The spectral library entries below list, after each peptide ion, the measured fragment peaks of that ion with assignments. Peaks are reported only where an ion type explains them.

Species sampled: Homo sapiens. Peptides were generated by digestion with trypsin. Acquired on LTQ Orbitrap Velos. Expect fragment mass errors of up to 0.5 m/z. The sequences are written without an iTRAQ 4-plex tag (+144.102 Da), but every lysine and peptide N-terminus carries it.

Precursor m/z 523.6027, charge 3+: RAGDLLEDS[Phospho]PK
286.8 = 4 <y4-H3PO4^2+>
291.3 = 13 <y1>
370.4 = 4 <y2-H2O>
388.4 = 100 <y2>
389.4 = 20 <y2 13C>
450.3 = 8 <b7^2+>
464.4 = 4 <y7-H3PO4^2+>
508.1 = 10 <b8^2+>
537.3 = 6 <y3-H2O>
542.4 = 18 <b9-H3PO4^2+>
544.3 = 12 <b4>
555.3 = 11 <y3>
556.4 = 4 <y3 13C>
572.4 = 16 <y4-H3PO4>
573.3 = 5 <y4-H3PO4 13C>
657.4 = 17 <b5>
658.5 = 5 <b5 13C>
670.4 = 9 <y4>
701.5 = 6 <y5-H3PO4>
770.6 = 16 <b6>
771.6 = 5 <b6 13C>
799.4 = 4 <y5>
899.5 = 13 <b7>
900.7 = 5 <b7 13C>
Confidence: confident

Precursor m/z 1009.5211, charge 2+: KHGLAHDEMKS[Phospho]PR
341.2 = 7 <y3-H3PO4>
439.2 = 8 <y3>
724.5 = 14 <b4>
744.5 = 9 <y5-H3PO4>
745.5 = 5 <y5-H3PO4 13C>
795.6 = 11 <b5>
842.5 = 6 <y5>
873.5 = 56 <y6-H3PO4 or b12-H3PO4^2+>
904.7 = 5 <a6>
932.5 = 12 <b6>
933.7 = 8 <b6 13C>
953.6 = 11 <y6-H2O>
960.7 = 100 <prec-H3PO4^2+>
971.5 = 29 <y6>
1000.8 = 8 <prec-H2O^2+>
1029.8 = 6 <b7-H2O>
1047.6 = 90 <b7>
1048.6 = 44 <b7 13C>
1125.6 = 7 <y8-H3PO4>
1176.7 = 8 <b8>
1177.5 = 7 <b8 13C>
1223.4 = 5 <y8>
1294.6 = 8 <y9>
1464.6 = 12 <y11>
1503.9 = 6 <y12-H3PO4>
1580.0 = 10 <b10>
1601.8 = 7 <y12>
1602.6 = 7 <y12 13C>
1648.9 = 50 <b11-H3PO4>
1649.9 = 31 <b11-H3PO4 13C>
1827.1 = 5 <b12-NH3>
Confidence: confident